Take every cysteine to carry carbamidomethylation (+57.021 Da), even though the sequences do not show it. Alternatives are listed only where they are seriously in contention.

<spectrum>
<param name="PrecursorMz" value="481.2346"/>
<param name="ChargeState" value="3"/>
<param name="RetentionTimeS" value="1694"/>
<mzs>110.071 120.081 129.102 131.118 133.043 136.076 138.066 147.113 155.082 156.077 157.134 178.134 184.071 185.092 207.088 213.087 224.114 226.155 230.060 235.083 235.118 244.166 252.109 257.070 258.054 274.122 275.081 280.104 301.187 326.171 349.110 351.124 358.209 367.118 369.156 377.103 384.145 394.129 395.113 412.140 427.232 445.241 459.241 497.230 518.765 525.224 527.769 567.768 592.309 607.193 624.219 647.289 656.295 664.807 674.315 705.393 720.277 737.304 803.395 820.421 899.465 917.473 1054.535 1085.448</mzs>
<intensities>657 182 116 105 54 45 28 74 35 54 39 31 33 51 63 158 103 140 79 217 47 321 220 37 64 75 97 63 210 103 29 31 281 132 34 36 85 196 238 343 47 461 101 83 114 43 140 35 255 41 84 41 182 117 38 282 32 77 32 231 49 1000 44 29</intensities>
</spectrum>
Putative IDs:
  ICNHPDLFSGGPK (confidence 0.99)
Mods: only the fixed ones
Monoisotopic mass: 1440.6820 Da
Bonds covered: 12 of 12
Stretches of unproven order: none
Peak labels: 110.07 (imm. H); 120.08 (imm. F); 129.10 (y1-H2O); 133.04 (imm. C(cam)); 147.11 (y1); 155.08 (internal GP); 185.09 (internal PD-CO); 213.09 (internal PD); 224.11 (internal NH-CO); 226.16 (y2-H2O); 235.12 (internal HP); 244.17 (y2); 252.11 (internal NH); 274.12 (b2); 275.08 (internal CN); 301.19 (y3); 326.17 (internal PDL); 358.21 (y4); 369.16 (b6²⁺); 412.14 (internal CNH); 427.23 (y5-H2O); 445.24 (y5); 459.24 (y9²⁺); 497.23 (a4); 518.77 (y10-H2O²⁺); 525.22 (b4); 527.77 (y10²⁺); 592.31 (y6); 656.30 (y12-NH3²⁺); 664.81 (y12²⁺); 705.39 (y7); 720.28 (b6-NH3); 737.30 (b6); 803.40 (y8-NH3); 820.42 (y8); 899.47 (y9-H2O); 917.47 (y9); 1054.54 (y10)

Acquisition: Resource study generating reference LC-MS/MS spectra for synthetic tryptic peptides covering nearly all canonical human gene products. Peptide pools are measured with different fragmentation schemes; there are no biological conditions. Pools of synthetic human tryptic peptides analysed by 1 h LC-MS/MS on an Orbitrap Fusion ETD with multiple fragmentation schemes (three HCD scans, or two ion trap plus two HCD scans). Fragmented by HCD. Material: synthetic peptides.